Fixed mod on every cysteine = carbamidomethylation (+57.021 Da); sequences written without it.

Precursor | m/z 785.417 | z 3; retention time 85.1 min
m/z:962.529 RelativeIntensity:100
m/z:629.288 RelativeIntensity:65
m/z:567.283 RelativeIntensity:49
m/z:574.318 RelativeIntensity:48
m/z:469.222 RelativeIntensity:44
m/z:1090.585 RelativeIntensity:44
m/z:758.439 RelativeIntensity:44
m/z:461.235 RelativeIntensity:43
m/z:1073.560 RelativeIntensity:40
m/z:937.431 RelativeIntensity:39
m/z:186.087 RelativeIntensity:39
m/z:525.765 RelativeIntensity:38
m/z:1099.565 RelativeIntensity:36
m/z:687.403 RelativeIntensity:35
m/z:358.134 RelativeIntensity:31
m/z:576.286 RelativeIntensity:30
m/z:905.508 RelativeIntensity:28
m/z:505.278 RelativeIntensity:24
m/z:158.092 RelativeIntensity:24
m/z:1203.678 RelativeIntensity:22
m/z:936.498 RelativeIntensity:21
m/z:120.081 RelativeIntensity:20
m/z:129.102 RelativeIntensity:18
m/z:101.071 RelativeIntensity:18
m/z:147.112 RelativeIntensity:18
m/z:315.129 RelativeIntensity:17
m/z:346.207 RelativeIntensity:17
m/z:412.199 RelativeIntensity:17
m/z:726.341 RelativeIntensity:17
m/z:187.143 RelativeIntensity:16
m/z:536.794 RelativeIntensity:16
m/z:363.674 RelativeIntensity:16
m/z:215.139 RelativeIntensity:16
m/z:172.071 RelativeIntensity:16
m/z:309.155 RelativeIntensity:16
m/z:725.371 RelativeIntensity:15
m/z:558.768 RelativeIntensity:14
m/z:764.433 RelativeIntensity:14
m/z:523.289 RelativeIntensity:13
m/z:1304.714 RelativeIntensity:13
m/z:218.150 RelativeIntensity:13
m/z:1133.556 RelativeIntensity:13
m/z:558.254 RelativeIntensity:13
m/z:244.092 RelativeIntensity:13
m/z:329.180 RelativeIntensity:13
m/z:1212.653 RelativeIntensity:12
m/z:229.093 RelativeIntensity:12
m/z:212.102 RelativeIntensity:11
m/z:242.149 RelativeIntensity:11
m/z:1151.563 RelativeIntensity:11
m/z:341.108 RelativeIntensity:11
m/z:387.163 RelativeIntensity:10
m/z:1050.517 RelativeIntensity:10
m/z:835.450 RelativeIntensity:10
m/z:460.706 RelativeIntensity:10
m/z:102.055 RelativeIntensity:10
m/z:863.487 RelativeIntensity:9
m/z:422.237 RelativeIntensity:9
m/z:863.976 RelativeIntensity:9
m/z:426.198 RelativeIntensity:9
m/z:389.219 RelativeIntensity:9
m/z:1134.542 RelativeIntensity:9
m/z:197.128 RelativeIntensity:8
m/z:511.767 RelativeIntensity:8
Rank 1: NAEKDAPPNLTLQGFAIIDQAK (99%)
PTMs: none
Chemical formula: C104H168N28O34
Monoisotopic mass: 2353.2278 Da
Bond coverage: 19 of 21
Measured neutral mass: 2353.229 Da
Fragment matches: imm Q 101.071, imm E 102.055, imm F 120.081, y1-H2O 129.102, y1 147.112, a2 158.092, b2 186.087, internal LT-CO 187.143, internal LT-H2O 197.128, internal PN 212.102, internal LT 215.139, y2 218.150, internal LQ 242.149, internal DQ 244.092, internal PPN 309.155, b3 315.129, y3-NH3 329.180, y3 346.207, b7²⁺ 363.674, internal GFAI 389.219, b8²⁺ 412.199, internal PPNL 422.237, b4-NH3 426.198, b9-NH3²⁺ 460.706, y4 461.235, b9²⁺ 469.222, internal PPNLT 523.289, b10²⁺ 525.765, y10-H2O²⁺ 536.794, b5 558.254, b11-H2O²⁺ 567.283, y5 574.318, b11²⁺ 576.286, b6 629.288, y6 687.403, b14²⁺ 725.371, b7 726.341, y7 758.439, y16²⁺ 863.487, y8 905.508, b9 937.431, y9 962.529, b10 1050.517, y10-NH3 1073.560, y10 1090.585, b11-H2O 1133.556, b11-NH3 1134.542, b11 1151.563, y11 1203.678, y12 1304.714

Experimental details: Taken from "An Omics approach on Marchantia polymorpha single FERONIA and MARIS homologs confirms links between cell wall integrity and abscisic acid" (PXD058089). In terms of species, the sample is from Marchantia polymorpha. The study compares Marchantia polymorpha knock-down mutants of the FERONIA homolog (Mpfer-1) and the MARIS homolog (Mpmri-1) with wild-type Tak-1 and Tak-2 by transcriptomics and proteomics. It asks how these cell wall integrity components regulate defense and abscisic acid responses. Protein digestion was performed with trypsin. Run on Q Exactive Plus, fragmented with HCD.